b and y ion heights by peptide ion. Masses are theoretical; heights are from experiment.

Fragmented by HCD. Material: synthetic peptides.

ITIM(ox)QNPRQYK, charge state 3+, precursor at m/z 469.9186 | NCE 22
147.113 : 0.01 y1,
215.139 : 0.24 b2,
310.176 : 0.01 y2,
328.223 : 0.01 b3,
346.198 : 0.01 y5²⁺,
403.219 : 0.01 y6²⁺,
467.249 : 0.05 y7²⁺,
475.258 : 0.01 b4,
540.766 : 0.26 y8²⁺,
549.790 : 0.01 b9²⁺,
597.308 : 1.00 y9²⁺,
603.317 : 0.01 b5,
631.322 : 0.01 b10²⁺,
647.832 : 0.88 y10²⁺,
691.389 : 0.01 y5,
805.432 : 0.01 y6,
933.490 : 0.01 y7,
1080.526 : 0.01 y8

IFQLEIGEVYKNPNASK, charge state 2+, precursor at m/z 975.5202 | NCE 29
147.113 : 0.06 y1,
234.145 : 0.16 y2,
261.160 : 0.16 b2,
305.182 : 0.10 y3,
389.218 : 0.82 b3,
419.225 : 0.05 y4,
502.302 : 0.21 b4,
516.278 : 0.59 y5,
603.809 : 0.04 y11²⁺,
630.321 : 0.41 y6,
631.345 : 0.50 b5,
660.351 : 0.03 y12²⁺,
660.864 : 0.03 b11²⁺,
724.873 : 0.08 y13²⁺,
744.429 : 0.16 b6,
758.416 : 0.26 y7,
781.415 : 0.17 y14²⁺,
801.451 : 0.05 b7,
845.444 : 0.30 y15²⁺,
902.467 : 0.03 b16²⁺,
918.978 : 0.14 y16²⁺,
921.479 : 0.40 y8,
930.493 : 0.14 b8,
1020.547 : 0.24 y9,
1029.562 : 0.08 b9,
1149.590 : 0.16 y10,
1192.625 : 0.03 b10,
1206.611 : 1.00 y11,
1319.695 : 0.45 y12,
1320.720 : 0.27 b11,
1434.763 : 0.11 b12,
1448.738 : 0.30 y13,
1561.822 : 0.17 y14,
1645.858 : 0.04 b14,
1689.881 : 0.02 y15,
1716.896 : 0.03 b15

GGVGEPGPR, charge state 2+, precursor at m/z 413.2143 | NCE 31
115.050 : 0.01 b2,
175.119 : 0.03 y1,
213.627 : 0.05 y4²⁺,
214.119 : 0.05 b3,
271.140 : 0.04 b4,
272.172 : 0.02 y2,
329.193 : 0.04 y3,
400.183 : 0.01 b5,
426.246 : 1.00 y4,
555.289 : 0.05 y5,
612.310 : 0.56 y6,
711.378 : 0.02 y7

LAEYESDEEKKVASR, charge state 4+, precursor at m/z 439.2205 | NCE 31
175.119 : 0.11 y1,
185.128 : 0.26 b2,
262.151 : 0.07 y2,
280.679 : 0.02 y5²⁺,
314.171 : 0.10 b3,
333.188 : 0.23 y3,
344.727 : 0.09 y6²⁺,
383.535 : 0.07 y10³⁺,
409.248 : 0.06 y7²⁺,
426.549 : 0.03 y11³⁺,
432.257 : 0.22 y4,
473.769 : 0.17 y8²⁺,
477.234 : 0.04 b4,
480.904 : 0.13 y12³⁺,
531.283 : 0.29 y9²⁺,
547.597 : 0.02 y14³⁺,
560.352 : 0.18 y5,
574.799 : 1.00 y10²⁺,
639.320 : 0.58 y11²⁺,
688.446 : 0.08 y6,
693.309 : 0.02 b6,
720.852 : 0.68 y12²⁺,
785.373 : 0.07 y13²⁺,
817.489 : 0.04 y7,
946.532 : 0.02 y8,
1148.591 : 0.02 y10

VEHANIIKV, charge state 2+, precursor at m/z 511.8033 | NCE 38
118.086 : 0.05 y1,
229.118 : 0.07 b2,
246.181 : 0.64 y2,
276.132 : 0.03 b5²⁺,
359.265 : 0.06 y3,
366.177 : 0.45 b3,
397.748 : 0.08 y7²⁺,
437.214 : 0.37 b4,
453.264 : 0.02 b8²⁺,
462.269 : 0.03 y8²⁺,
472.349 : 0.01 y4,
551.257 : 1.00 b5,
586.392 : 0.04 y5,
657.429 : 0.07 y6,
664.341 : 0.69 b6,
777.425 : 0.06 b7,
794.488 : 0.06 y7,
905.520 : 0.01 b8,
923.531 : 0.02 y8

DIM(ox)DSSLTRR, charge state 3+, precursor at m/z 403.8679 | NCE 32
166.114 : 0.01 y2²⁺,
175.119 : 0.29 y1,
216.638 : 0.01 y3²⁺,
229.118 : 0.07 b2,
273.180 : 0.03 y4²⁺,
316.696 : 0.07 y5²⁺,
331.220 : 0.02 y2,
360.212 : 1.00 y6²⁺,
376.154 : 0.01 b3,
417.725 : 0.42 y7²⁺,
432.268 : 0.03 y3,
491.243 : 0.44 y8²⁺,
632.384 : 0.02 y5,
719.416 : 0.02 y6,
834.443 : 0.01 y7

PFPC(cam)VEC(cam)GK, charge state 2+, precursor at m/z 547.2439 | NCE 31
147.113 : 0.02 y1,
204.134 : 0.02 y2,
245.128 : 0.22 b2,
364.165 : 0.07 y3,
376.657 : 0.01 y6²⁺,
425.183 : 0.67 y7²⁺,
493.208 : 0.05 y4,
498.717 : 0.09 y8²⁺,
592.276 : 0.10 y5,
752.307 : 0.13 y6,
849.359 : 1.00 y7,
996.428 : 0.06 y8

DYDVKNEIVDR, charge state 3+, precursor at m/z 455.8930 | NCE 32
175.119 : 0.63 y1,
195.111 : 0.03 y3²⁺,
279.098 : 0.18 b2,
290.146 : 0.23 y2,
368.169 : 0.06 b6²⁺,
389.214 : 1.00 y3,
394.124 : 0.18 b3,
437.243 : 0.46 y7²⁺,
486.777 : 0.20 y8²⁺,
493.193 : 0.02 b4,
502.298 : 0.34 y4,
544.291 : 0.31 y9²⁺,
631.341 : 0.33 y5,
735.331 : 0.24 b6,
745.384 : 0.88 y6,
864.373 : 0.18 b7,
873.479 : 0.23 y7

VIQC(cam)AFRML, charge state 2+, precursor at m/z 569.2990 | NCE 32
132.102 : 0.03 y1,
213.160 : 0.17 b2,
263.142 : 0.03 y2,
341.218 : 0.06 b3,
399.193 : 0.01 y6²⁺,
419.243 : 0.15 y3,
438.231 : 0.02 b7²⁺,
463.223 : 0.03 y7²⁺,
501.249 : 0.01 b4,
519.765 : 0.01 y8²⁺,
566.312 : 0.23 y4,
637.349 : 0.36 y5,
797.380 : 0.72 y6,
875.456 : 0.04 b7,
925.438 : 1.00 y7,
1038.522 : 0.10 y8

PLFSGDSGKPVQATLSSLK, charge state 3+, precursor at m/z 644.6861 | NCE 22
147.113 : 0.04 y1,
211.144 : 0.49 b2,
260.197 : 0.02 y2,
358.213 : 0.17 b3,
424.248 : 0.01 y8²⁺,
445.245 : 0.08 b4,
502.266 : 0.02 b5,
522.308 : 0.15 y10²⁺,
543.285 : 0.05 b11²⁺,
607.314 : 0.05 b12²⁺,
614.867 : 0.04 y12²⁺,
617.293 : 0.10 b6,
642.833 : 0.02 b13²⁺,
658.383 : 0.16 y13²⁺,
693.357 : 0.02 b14²⁺,
715.896 : 0.05 y14²⁺,
719.430 : 0.04 y7,
744.407 : 0.20 y15²⁺,
761.346 : 0.03 b8,
787.923 : 0.40 y16²⁺,
847.488 : 0.05 y8,
861.457 : 1.00 y17²⁺,
889.441 : 0.08 b9,
917.999 : 0.14 y18²⁺,
1043.609 : 0.08 y10

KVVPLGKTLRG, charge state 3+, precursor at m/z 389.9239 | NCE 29
212.650 : 0.01 b4²⁺,
223.640 : 0.01 y4²⁺,
228.171 : 0.01 b2,
232.140 : 0.01 y2,
287.687 : 0.04 y5²⁺,
316.198 : 0.06 y6²⁺,
327.239 : 0.08 b3,
345.224 : 0.07 y3,
372.740 : 0.05 y7²⁺,
421.266 : 1.00 y8²⁺,
424.292 : 0.07 b4,
446.272 : 0.39 y4,
470.801 : 0.28 y9²⁺,
520.335 : 0.09 y10²⁺,
537.376 : 0.01 b5,
574.367 : 0.05 y5,
594.397 : 0.01 b6,
631.389 : 0.24 y6,
722.492 : 0.01 b7,
744.473 : 0.06 y7,
841.525 : 0.13 y8